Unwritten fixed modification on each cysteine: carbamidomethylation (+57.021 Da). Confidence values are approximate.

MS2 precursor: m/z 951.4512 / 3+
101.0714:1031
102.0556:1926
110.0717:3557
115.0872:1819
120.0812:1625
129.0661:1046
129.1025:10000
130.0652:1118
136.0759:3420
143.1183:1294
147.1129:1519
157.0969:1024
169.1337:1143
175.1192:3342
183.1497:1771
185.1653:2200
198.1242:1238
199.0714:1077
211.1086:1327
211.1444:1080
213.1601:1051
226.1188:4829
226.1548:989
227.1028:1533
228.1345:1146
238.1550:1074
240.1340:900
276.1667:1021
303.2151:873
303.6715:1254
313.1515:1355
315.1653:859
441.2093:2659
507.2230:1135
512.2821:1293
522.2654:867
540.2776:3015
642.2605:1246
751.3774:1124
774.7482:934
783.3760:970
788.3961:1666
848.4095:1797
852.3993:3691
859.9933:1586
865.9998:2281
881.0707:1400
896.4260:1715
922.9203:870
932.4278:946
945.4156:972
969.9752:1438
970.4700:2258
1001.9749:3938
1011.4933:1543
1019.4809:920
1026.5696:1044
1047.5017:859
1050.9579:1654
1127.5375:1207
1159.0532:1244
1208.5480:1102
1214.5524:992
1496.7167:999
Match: no reliable match

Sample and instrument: The sample comes from Homo sapiens. Sample details: material: cultured cells (cell line). Tandem mass spectra were obtained on Q Exactive HF.